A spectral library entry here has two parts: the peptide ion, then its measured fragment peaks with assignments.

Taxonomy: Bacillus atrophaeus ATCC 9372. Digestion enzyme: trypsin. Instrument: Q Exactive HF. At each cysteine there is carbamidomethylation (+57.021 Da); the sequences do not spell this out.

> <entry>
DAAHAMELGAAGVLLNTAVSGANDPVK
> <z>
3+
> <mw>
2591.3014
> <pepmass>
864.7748
peak_mz   I(rel)    assignment
=============================
199.1799  111
216.0973  151       int(NT)
228.1335  83        int(LN)
244.1652  77
311.1714  73
329.0907  73
341.2184  78        int(LLN)
343.2330  526       y3
395.1666  89        b4
458.2601  84        y4
466.2046  170       b5
470.2401  80        y10-H2O^2
484.2158  206       b10^2
519.7379  219       b11^2
541.2840  101
548.2461  438       b12^2
566.3044  93
572.3033  137       y5
583.7839  90
597.2453  87        b6
597.7824  323       b13^2
643.3364  92        y6
654.3197  117       b14^2
672.3195  81
700.3606  532       y7
726.2822  200       b7
787.3935  882       y8
789.3892  86
809.4107  183       b17-H2O^2
809.9008  91        b17-NH3^2
818.4000  110       b17^2
819.3831  100
839.3665  266       b8
851.4931  78
852.4229  169
886.4613  667       y9
896.3862  230       b9
933.4309  110
949.4246  72        b10-H2O
951.4625  74
957.5019  491       y10
967.4241  387       b10
1038.4700 299       b11
1040.4905 76
1058.5483 298       y11
1060.5228 114
1093.5812 112
1095.4860 999       b12
1154.5837 187       y12-H2O
1155.5695 257       y12-NH3
1166.5397 93
1172.5872 619       y12
1194.5513 588       b13
1196.5520 106
1267.6547 75        y13-H2O
1268.6522 157       y13-NH3
1269.6335 97
1285.6724 271       y13
1307.6357 306       b14
1309.6299 80
1381.7032 82
1398.7380 112       y14
1420.6996 91        b15
1421.7272 72
//
How sure: 0.99

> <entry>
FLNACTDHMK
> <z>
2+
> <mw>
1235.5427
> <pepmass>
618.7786
peak_mz   I(rel)    assignment
=============================
86.0969   370       immonium L/I
95.1140   72
95.2539   67
107.5628  65
120.0809  999       immonium F
129.1018  393       y1-H2O
147.1129  163       y1
228.1339  71        int(LN)
233.1641  959       a2
261.1590  229       b2
278.4357  74
319.5619  69
375.2014  119       b3
390.8220  70
415.2114  184       y3
488.6979  71        y8^2
545.7276  95        b9^2
631.2798  125       y5
789.4070  84
791.3083  217       y6
822.3650  79
862.3507  245       y7
914.9009  71
959.3431  106
976.3908  624       y8
//
How sure: 0.99

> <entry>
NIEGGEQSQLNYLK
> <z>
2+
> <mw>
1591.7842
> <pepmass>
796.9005
peak_mz   I(rel)    assignment
=============================
112.5111  21
119.1615  20
129.1026  44        y1-H2O
130.0864  45        y1-NH3
140.3236  18
141.1016  46
143.3490  22
147.1127  98        y1
155.1178  95
183.1126  96
187.0710  55        int(EG)
200.1390  999       a2
211.1068  32        b2-NH3
215.1397  30
223.5950  21
228.1335  335       b2
236.8213  17
244.0920  27        int(EGG)
260.1960  81        y2
294.9421  20
297.1178  32
310.1406  28
323.1216  22
327.1302  25
355.1261  36
357.1759  136       b3
391.1931  27
423.2599  83        y3
443.2293  23
452.7662  21
483.1764  28
537.3032  147       y4
570.2136  30
589.2624  22
650.3881  132       y5
700.3118  30
761.4160  42        y6-NH3
764.1611  24
778.4357  59        y6
865.4763  224       y7
866.4683  75
960.4183  23
976.5045  66        y8-NH3
977.4590  32
993.5398  109       y8
1088.4716 26
1090.4993 29
1106.4924 23
1122.5762 63        y9
1179.6049 103       y10
1180.5895 57
1219.5767 56
1220.5586 24
1236.6199 342       y11
1330.6160 27
1347.6660 95
1348.6423 87        y12-NH3
1365.6582 403       y12
//
How sure: 0.99

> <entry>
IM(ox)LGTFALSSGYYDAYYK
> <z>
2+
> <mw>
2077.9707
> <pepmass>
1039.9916
peak_mz   I(rel)    assignment
=============================
147.1120  149       y1
159.0910  116
169.1332  93
175.1183  207
180.1015  999
197.1275  163       b2-CH4SO
200.1018  194
201.1222  86        int(LS)
209.1018  210
215.1397  108
244.0991  200
261.1259  928       b2
308.1690  93
310.1740  168       y2
318.1447  110       int(M(ox)LG)
373.1837  85
374.2079  216       b3
401.1812  133
472.2538  108
473.2386  289       y3
490.2652  104
505.2811  82
514.2669  137       b5-H2O
538.2668  94
544.2720  307       y4
571.3182  82
615.3438  95        b6-CH4SO
637.2947  84
659.3021  198       y5
661.3286  90        b6-H2O
668.3763  81
731.4125  81
732.3641  220       b7-H2O
822.3658  152       y6
864.7579  93
867.4066  100
871.3719  133
963.4405  95
981.4268  80
982.4269  135
985.4196  118       y7
995.4875  107
999.4404  86
1000.4365 230
1008.4893 84
1013.4280 173
1042.4463 227       y8
1072.4801 82
1129.4882 350       y9
1130.4772 220
1216.5134 883       y10
1236.6754 95
1237.6591 92
1308.6006 100
1329.5991 485       y11
1345.1448 123
1400.6407 551       y12
1401.6250 431
1547.7030 320       y13
1548.6820 266
1648.7310 182       y14
1650.7433 134
1705.7537 210       y15
1818.8441 212       y16
//
How sure: 0.99

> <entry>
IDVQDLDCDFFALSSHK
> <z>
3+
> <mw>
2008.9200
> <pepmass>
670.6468
peak_mz   I(rel)    assignment
=============================
147.1124  92        y1
156.0765  72
157.1332  81
175.1189  110
183.1125  279
187.1071  226       int(DV-CO)
201.1229  799       a2
215.1023  118       int(DV)
225.0967  91        int(SH)
228.1340  220       int(VQ)
229.1177  999       b2
244.0920  284       int(QD)
266.1600  143       y2-H2O
276.0650  174       int(DC)
284.1704  222       y2
300.0814  85
328.1847  185       b3
343.1600  261       int(DVQ)
344.1424  142       int(DLD)
357.1766  82        int(QDL)
371.2021  257       y3
391.0932  219       int(DCD)
440.2250  99        y4-H2O
454.1922  110
455.1778  132
456.2440  101       b4
458.2399  659       y4
459.2357  124
472.2038  96        int(QDLD)
472.2770  185
531.2598  85
571.3297  476
572.3190  126
606.2798  176       y10^2
619.1996  84
642.3572  980       y6
644.3487  181
663.7908  128       y11^2
664.2937  138       y11^2+i
684.3501  73        b6
720.3361  148       y12^2
730.2366  124
771.4102  76        y7-H2O
775.3834  89
777.8420  119       y13^2
778.3423  210       y13^2+i
789.4236  819       y7
832.8685  241       y14-H2O^2
833.3690  430       y14-NH3^2
842.3729  86
846.3198  87
884.9303  124
936.4898  411       y8
948.9155  84        y16^2
1051.5198 397       y9
1074.4386 168       b9
1075.4250 71
1211.5480 341       y10
1308.5620 74        y11-H2O
1326.5760 452       y11
1439.6711 153       y12
1440.6411 106
1554.6940 205       y13
1555.6785 140
//
How sure: 0.99